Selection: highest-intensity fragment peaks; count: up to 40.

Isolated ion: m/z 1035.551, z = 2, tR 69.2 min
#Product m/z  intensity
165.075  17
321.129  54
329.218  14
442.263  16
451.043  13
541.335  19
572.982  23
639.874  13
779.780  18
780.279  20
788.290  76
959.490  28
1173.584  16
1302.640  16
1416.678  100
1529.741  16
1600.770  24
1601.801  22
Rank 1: VSGIIAINEDVSPAELTWR
Estimated confidence: 0.90
Molecular formula: C92H148N24O30 | Cleavages seen: 6 of 18 | From protein: General transcription and DNA repair factor IIH subunit TFB1 (TFB1, P32776) | Location: 12-30 | Organism: Saccharomyces cerevisiae | Order not shown by the fragments: V1-I5, D10-V11, S12-R19
Explained peaks: 541.335 b6 | 959.490 y8 | 1173.584 y10 | 1302.640 y11 | 1416.678 y12 | 1529.741 y13 | 1600.770 y14

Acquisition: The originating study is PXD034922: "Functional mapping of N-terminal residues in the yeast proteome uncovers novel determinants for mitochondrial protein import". The sample is from Saccharomyces cerevisiae. The sample: strain: BY4741; material: cells; genotype: MAK3-protein A tagged; treatment: bait Mak3p (NatC); extract: IgG affinity purification of translating ribosomes (sel-TRAP). The enzyme used for digestion was trypsin. Which instrument and fragmentation? Q Exactive and HCD.